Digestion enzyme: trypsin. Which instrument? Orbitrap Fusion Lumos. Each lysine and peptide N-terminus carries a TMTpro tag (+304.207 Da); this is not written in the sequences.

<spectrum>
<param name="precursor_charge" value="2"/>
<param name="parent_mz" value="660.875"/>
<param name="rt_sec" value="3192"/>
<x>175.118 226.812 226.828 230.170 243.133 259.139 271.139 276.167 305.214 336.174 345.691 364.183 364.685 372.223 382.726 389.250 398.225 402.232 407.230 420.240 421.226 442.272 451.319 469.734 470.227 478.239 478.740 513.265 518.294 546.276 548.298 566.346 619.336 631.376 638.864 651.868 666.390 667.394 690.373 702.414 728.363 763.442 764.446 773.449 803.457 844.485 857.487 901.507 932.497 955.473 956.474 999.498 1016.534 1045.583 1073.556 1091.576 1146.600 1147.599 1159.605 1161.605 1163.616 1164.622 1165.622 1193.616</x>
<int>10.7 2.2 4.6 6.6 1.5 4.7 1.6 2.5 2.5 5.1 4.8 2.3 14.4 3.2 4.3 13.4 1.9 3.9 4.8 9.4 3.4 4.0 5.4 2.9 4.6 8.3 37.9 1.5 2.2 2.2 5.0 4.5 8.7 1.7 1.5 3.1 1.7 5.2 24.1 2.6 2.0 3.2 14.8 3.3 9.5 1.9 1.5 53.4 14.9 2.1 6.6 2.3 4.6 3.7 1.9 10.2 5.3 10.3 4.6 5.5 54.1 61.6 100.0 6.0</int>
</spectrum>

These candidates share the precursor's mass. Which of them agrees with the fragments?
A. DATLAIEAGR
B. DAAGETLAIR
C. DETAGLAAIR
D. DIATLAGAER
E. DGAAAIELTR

The answer is E, DGAAAIELTR. b and y ions matched in the spectrum: 3 for A, 5 for B, 3 for C, 3 for D and 16 for E.

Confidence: 0.99
Ion assignments:
- 175.118: y1
- 259.139: y2-NH3
- 271.139: int GAAA
- 276.167: y2
- 305.214: whole tag
- 372.223: y3-NH3
- 389.250: y3
- 420.240: b1
- 518.294: y4
- 548.298: b3
- 619.336: b4
- 631.376: y5
- 651.868: precursor-H2O(2+)
- 690.373: b5
- 702.414: y6
- 773.449: y7
- 803.457: b6
- 844.485: y8
- 901.507: y9
- 932.497: b7
- 1045.583: b8
Probable second peptide in the scan: HNDGLDYVPTDK/3 at m/z 661.35, with y1 451.319, y2 566.346, y3 667.394, b4 728.363, y4 764.446, b6 956.474